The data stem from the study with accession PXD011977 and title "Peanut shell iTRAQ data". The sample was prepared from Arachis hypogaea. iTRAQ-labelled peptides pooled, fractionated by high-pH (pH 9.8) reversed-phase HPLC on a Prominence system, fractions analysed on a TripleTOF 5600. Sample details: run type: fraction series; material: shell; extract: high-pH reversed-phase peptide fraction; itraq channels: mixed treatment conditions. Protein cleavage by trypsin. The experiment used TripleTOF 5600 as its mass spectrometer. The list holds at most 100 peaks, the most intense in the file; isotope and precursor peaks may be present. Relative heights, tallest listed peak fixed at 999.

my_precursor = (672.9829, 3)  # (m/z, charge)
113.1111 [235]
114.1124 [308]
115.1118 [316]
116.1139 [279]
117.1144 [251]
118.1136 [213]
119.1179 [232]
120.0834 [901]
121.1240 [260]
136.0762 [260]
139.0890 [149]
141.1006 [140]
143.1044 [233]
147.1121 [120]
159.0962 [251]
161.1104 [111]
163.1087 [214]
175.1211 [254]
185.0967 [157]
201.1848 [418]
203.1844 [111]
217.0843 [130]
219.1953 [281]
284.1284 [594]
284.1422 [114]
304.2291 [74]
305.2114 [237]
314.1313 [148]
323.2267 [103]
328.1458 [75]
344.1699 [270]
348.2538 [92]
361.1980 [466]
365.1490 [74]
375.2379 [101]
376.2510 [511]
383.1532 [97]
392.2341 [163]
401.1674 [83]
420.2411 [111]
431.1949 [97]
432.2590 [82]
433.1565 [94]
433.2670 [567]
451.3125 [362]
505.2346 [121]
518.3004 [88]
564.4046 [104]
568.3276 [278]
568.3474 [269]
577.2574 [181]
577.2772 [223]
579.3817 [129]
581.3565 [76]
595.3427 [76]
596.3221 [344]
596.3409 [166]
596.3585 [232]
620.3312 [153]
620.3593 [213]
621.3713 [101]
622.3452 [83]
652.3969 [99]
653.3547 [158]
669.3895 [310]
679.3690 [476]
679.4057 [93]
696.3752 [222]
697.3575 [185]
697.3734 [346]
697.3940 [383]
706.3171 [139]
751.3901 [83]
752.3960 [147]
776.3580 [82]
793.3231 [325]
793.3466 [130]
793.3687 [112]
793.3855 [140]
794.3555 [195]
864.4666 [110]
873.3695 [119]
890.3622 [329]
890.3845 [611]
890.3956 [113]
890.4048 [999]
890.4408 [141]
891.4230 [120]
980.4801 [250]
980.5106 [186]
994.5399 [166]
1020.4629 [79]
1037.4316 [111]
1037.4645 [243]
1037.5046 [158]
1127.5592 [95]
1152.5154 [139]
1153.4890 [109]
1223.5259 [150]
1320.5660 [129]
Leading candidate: [iTRAQ8plex]-AGYTPADFPSESEWR
Estimated probability: 0.99
Molecular formula: C84[13C]7H129N22[15N]O29
Monoisotopic mass: 2015.9532 Da
Mass error: -13.0 ppm
Matched intensity: 42%
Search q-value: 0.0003
Order taken from the database: S12-E13
Assignments: y7 (890.4048); b2 (433.2670); b1 (376.2510); b4-H2O (679.3690); y2 (361.1980); b4 (697.3734); reporter ion (115.1118); a4 (669.3895); reporter ion (114.1124); reporter ion (116.1139); y2-NH3 (344.1699); a3 (568.3474); imm(Y) (136.0762); y1 (175.1211); reporter ion (117.1144); y8 (1037.4645); whole tag (305.2114); reporter ion (113.1111); reporter ion (119.1179); y4 (577.2772); reporter ion (118.1136); b7 (980.5106); b3 (596.3409); y10 (1223.5259); y9 (1152.5154); y5 (706.3171); y6 (793.3466); y11 (1320.5660); y7-NH3 (873.3695); int(PADF) (431.1949); b8 (1127.5592); int(SESE) (433.1565); a1 (348.2538); int(PSES) (401.1674)